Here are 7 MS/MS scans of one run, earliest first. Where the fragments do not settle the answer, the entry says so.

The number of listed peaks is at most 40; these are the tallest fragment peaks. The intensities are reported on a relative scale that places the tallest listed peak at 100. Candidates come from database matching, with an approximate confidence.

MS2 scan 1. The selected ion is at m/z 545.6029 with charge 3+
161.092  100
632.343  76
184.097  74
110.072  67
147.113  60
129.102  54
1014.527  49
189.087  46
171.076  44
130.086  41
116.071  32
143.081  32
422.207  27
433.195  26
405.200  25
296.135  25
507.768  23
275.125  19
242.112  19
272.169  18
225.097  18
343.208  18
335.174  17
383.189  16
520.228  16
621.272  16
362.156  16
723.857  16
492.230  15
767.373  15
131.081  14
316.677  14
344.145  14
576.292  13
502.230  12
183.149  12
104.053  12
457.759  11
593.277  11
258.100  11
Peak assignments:
- 147.113: y1 +K
- 335.174: y3 +GM
- 422.207: y4 +S
- 632.343: y6 +PL
- 316.677: y6++
- 1014.527: y9 +PGK[+100.0160]
- 507.768: y9++
- 576.292: y10++ +H
- 723.857: y13++ +ASH
- 767.373: y14++ +S
- 189.087: b2 +TS
- 621.272: b6
- 502.230: b9++ +PGK[+100.0160]
- 129.102: y1-H2O
- 130.086: y1-NH3
- 171.076: b2-H2O
- 242.112: b3-H2O
- 161.092: a2
- 593.277: a6
- 225.097: int SH
- 275.125: int HH
- 296.135: int ASH
- 344.145: int SHH-H2O
- 362.156: int SHH
- 383.189: int PGK[+100.0160]
- 433.195: int ASHH
- 104.053: imm. M
- 110.072: imm. H
Ranking:
1. TSASHHPGK[+100.0160]PLSGMK (almost certain, 99%)
Formula: C69H111N21O23S
Cleavages seen: 8 of 14
Protein's organism: Mus musculus
Order not fixed by the main ion series: A3-H5, P7-K9, P10-L11, G13-M14

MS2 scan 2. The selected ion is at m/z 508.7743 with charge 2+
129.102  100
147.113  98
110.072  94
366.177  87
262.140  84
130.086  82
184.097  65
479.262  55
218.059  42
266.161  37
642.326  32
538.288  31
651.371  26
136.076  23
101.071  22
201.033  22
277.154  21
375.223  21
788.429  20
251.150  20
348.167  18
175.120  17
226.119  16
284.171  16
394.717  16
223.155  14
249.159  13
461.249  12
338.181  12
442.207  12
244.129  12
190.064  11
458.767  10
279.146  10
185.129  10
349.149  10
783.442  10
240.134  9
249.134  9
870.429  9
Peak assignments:
- 147.113: y1 +K
- 262.140: y2 +D
- 375.223: y3 +I
- 538.288: y4 +Y
- 651.371: y5 +I
- 788.429: y6 +H
- 394.717: y6++
- 366.177: b2 +K[+100.0160]H
- 479.262: b3 +I
- 642.326: b4 +Y
- 870.429: b6 +ID
- 129.102: y1-H2O
- 130.086: y1-NH3
- 244.129: y2-H2O
- 348.167: b2-H2O
- 349.149: b2-NH3
- 461.249: b3-H2O
- 338.181: a2
- 223.155: int HI-CO
- 249.159: int IY-CO
- 251.150: int HI
- 277.154: int IY
- 110.072: imm. H
- 136.076: imm. Y
Ranking:
1. K[+100.0160]HIYIDK (almost certain, 99%)
Formula: C47H73N11O14
Cleavages seen: 6 of 6
Protein's organism: Mus musculus
Order not fixed by the main ion series: none

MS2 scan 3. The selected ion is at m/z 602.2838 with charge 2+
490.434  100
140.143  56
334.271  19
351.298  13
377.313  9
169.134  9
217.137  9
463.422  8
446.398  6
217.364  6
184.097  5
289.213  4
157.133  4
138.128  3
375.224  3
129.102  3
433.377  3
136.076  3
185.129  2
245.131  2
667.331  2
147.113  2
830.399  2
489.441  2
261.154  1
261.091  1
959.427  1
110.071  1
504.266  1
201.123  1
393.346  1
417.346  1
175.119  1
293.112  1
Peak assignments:
- 147.113: y1 +K
- 375.224: y2 +K[+100.0160]
- 504.266: y3 +E
- 667.331: y4 +Y
- 830.399: y5 +Y
- 959.427: y6 +E
- 245.131: b2 +IM
- 129.102: y1-H2O
- 217.137: a2
- 136.076: imm. Y
Ranking:
1. IMEYYEK[+100.0160]K (highly likely, 90%)
Formula: C55H82N10O18S
Cleavages seen: 6 of 7
Protein's organism: Mus musculus
Order not fixed by the main ion series: I1-M2

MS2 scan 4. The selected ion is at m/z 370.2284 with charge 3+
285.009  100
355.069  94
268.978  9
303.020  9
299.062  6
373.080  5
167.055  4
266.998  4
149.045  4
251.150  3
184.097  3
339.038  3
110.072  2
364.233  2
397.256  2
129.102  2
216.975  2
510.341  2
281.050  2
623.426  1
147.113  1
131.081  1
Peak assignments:
- 147.113: y1 +K
- 397.256: y3 +HL
- 510.341: y4 +L
- 623.426: y5 +I
- 129.102: y1-H2O
- 131.081: a2
- 110.072: imm. H
Ranking:
1. GTK[+100.0160]VILHLK (highly likely, 90%)
Formula: C51H89N13O14
Cleavages seen: 4 of 8
Order not fixed by the main ion series: G1-V4, H7-L8

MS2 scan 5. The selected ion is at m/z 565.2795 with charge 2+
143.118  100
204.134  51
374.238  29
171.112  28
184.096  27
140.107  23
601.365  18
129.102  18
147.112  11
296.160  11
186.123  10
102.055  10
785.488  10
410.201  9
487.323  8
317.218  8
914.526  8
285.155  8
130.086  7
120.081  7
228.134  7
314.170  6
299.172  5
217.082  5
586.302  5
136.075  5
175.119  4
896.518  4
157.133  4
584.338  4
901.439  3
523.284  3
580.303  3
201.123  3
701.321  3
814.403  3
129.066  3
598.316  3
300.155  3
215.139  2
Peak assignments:
- 175.119: y1 +R
- 586.302: y4 +FYT
- 701.321: y5 +D
- 814.403: y6 +L
- 901.439: y7 +S
- 201.123: a1
- 120.081: imm. F
- 136.075: imm. Y
Ranking:
1. K[+100.0160]SLDFYTR (highly likely, 90%)
Formula: C51H76N12O17
Cleavages seen: 5 of 7
Protein's organism: Mus musculus
Order not fixed by the main ion series: F5-T7

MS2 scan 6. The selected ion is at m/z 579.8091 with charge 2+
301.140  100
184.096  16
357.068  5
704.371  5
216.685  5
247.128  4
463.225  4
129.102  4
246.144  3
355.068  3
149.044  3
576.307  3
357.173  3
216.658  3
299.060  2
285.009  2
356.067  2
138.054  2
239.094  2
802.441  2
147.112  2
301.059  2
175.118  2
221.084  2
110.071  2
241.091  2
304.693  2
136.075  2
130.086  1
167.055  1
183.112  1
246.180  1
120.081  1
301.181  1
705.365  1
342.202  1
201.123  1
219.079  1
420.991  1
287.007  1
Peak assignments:
- 175.118: y1 +R
- 463.225: y4 +SSN
- 576.307: y5 +I
- 704.371: y6 +Q
Ranking:
1. [+42.0106]-ALK[+100.0160]QISSNR (highly likely, 90%)
Formula: C48H83N15O18
Cleavages seen: 4 of 8
Protein's organism: Mus musculus
Order not fixed by the main ion series: A1-K3, S6-N8

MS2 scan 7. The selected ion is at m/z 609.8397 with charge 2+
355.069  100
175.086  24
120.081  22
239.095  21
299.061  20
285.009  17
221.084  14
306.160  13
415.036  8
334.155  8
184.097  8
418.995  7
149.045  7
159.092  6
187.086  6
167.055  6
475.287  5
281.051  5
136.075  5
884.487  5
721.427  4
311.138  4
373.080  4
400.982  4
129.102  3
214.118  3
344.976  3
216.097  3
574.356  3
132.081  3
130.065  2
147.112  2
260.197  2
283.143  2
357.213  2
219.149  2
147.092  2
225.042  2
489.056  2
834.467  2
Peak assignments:
- 147.112: y1 +K
- 214.118: b2 +VN
- 129.102: y1-H2O
- 120.081: imm. F
Ranking:
1. VNLAELFK[+100.0160]GK (about even, 60%)
2. another sequence or form (about even, 40%)
Likely also present: FWYFVSQLK [z=2] - y2 260.197, b2 334.155, y4 475.287, y5 574.356, y6 721.427, y7 884.487

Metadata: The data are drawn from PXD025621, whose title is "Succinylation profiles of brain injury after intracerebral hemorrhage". Organism: Mus musculus. The study asks how lysine succinylation of brain proteins changes after intracerebral hemorrhage in mice. Hemorrhage was induced by collagenase injection into the left striatum, with saline-injected sham controls. Brain tissue was taken 3 days later for label-free quantitative succinylproteomics, with three biological replicates per group. The sample: strain: C57BL/6; material: brain tissue; treatment: sham (saline injection); time: 3 days after surgery; extract: succinyllysine-enriched peptides. Proteolysis: trypsin. Instrument used: Q Exactive HF. Fragmentation used: HCD.